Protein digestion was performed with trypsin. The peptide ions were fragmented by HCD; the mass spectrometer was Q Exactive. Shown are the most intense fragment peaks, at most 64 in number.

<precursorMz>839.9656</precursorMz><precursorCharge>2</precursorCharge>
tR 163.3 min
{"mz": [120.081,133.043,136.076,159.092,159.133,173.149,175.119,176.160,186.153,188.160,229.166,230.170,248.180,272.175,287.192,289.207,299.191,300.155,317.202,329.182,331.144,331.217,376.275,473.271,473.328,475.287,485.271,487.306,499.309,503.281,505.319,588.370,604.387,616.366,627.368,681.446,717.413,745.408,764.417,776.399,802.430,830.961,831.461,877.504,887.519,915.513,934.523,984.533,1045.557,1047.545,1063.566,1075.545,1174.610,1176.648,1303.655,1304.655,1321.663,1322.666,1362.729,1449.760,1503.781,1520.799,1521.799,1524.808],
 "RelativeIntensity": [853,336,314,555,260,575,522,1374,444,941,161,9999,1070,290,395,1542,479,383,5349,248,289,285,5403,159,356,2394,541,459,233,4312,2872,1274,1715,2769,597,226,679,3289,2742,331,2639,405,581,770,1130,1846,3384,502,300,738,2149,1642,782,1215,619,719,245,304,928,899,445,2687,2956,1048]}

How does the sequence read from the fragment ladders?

The neutral mass is 1677.917 Da for the 2+ precursor at m/z 839.9656.

y series, read from the C-terminus, beginning at water plus a proton (19.018):
y1 376.275: +357.257 = K(+229.16)
y2 505.319: +129.044 = E
y3 604.387: +99.068 = V
y4 764.417: +160.030 = C(+57.02)
y5 877.504: +113.087 = L/I
y6 934.523: +57.019 = G
y7 1063.566: +129.043 = E
y8 1176.648: +113.082 = L/I
y9 1362.729: +186.081 = W
Delta (MH+ - last y): 316.19 = S with the terminal +229.16

The b series goes from the N-terminus, and its starting value is a proton (1.007):
b1 317.202: +316.195 = S with the terminal +229.16
b2 503.281: +186.079 = W
b3 616.366: +113.085 = L/I
b4 745.408: +129.042 = E
b5 802.430: +57.022 = G
b6 915.513: +113.083 = L/I
b7 1075.545: +160.032 = C(+57.02)
b8 1174.610: +99.065 = V
b9 1303.655: +129.045 = E
Last b -> MH+ - H2O (whole peptide): 357.26 = K(+229.16)

The matched peptide reads (tmt)-SWLEGLC(cam)VEK(tmt) and has a calculated mass of 1677.917 Da. The masses do not tell L from I, so that choice is not read from the ladders.

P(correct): 99%
Assigned peaks:
133.043 → C(cam) immonium
159.092 → W immonium
230.170 → cleaved tag
289.207 → a1
300.155 → int. LEG
317.202 → b1
331.144 → int. GLC(cam)
376.275 → y1
475.287 → a2
485.271 → b2-H2O
487.306 → y2-H2O
503.281 → b2
505.319 → y2
588.370 → a3
604.387 → y3
616.366 → b3
717.413 → a4
745.408 → b4
764.417 → y4
802.430 → b5
830.961 → precursor-H2O^2
831.461 → precursor-H2O^2 iso1
877.504 → y5
887.519 → a6
915.513 → b6
934.523 → y6
1045.557 → y7-H2O
1047.545 → a7
1063.566 → y7
1075.545 → b7
1174.610 → b8
1176.648 → y8
1303.655 → b9
1304.655 → b9 iso1
1362.729 → y9